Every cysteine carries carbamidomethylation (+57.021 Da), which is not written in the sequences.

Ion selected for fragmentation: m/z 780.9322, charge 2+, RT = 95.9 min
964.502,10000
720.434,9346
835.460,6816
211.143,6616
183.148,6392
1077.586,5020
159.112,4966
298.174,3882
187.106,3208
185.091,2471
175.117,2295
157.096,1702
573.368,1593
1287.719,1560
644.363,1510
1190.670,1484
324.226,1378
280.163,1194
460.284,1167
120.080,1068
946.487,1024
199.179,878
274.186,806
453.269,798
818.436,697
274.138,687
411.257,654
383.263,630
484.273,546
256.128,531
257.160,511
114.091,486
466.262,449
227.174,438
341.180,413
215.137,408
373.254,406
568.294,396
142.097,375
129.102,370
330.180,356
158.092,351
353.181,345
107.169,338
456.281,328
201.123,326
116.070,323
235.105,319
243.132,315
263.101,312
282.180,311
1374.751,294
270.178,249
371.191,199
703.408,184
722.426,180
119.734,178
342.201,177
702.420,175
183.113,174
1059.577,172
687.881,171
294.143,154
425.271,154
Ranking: {"SVSPLIEN[Deamidated]FLSVVR": "confident, 99%"}
Chemical formula: C71H117N17O22; Error: -3.9 ppm; Share of listed intensity explained: 95%; Bonds covered: 12 of 13; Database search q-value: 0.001; Protein match: Small ribosomal subunit protein bS6 (rpsF, Q9X8U2); Measured neutral mass: 1559.850 Da; Order taken from the database: S1-V2
Annotation:
- 175.117: y1
- 274.186: y2
- 373.254: y3
- 460.284: y4
- 573.368: y5
- 720.434: y6
- 835.460: y7
- 964.502: y8
- 1077.586: y9
- 1190.670: y10
- 1287.719: y11
- 644.363: y11 2+
- 1374.751: y12
- 687.881: y12 2+
- 187.106: b2
- 274.138: b3
- 371.191: b4
- 484.273: b5
- 158.092: y1-NH3
- 257.160: y2-NH3
- 702.420: y6-H2O
- 703.408: y6-NH3
- 818.436: y7-NH3
- 946.487: y8-H2O
- 1059.577: y9-H2O
- 256.128: b3-H2O
- 353.181: b4-H2O
- 466.262: b5-H2O
- 159.112: a2
- 456.281: a5
- 157.096: internal SP-CO
- 183.113: internal LS-H2O
- 183.148: internal PL-CO
- 185.091: internal SP
- 199.179: internal LI-CO
- 201.123: internal LS
- 211.143: internal PL
- 215.137: internal IE-CO
- 227.174: internal LI
- 235.105: internal N[Deamidated]F-CO
- 243.132: internal IE
- 263.101: internal N[Deamidated]F
- 280.163: internal SPL-H2O
- 298.174: internal SPL
- 324.226: internal PLI
- 411.257: internal SPLI
- 453.269: internal PLIE
- 568.294: internal PLIEN[Deamidated]
- 120.080: imm(F)

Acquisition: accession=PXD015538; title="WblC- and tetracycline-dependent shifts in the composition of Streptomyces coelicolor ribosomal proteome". The analysed material came from Streptomyces coelicolor A3(2). Conditions of this sample: strain: A3(2); material: 70S ribosome fraction; genotype: wild type; treatment: untreated. Digest: trypsin. Acquired on Q Exactive with HCD.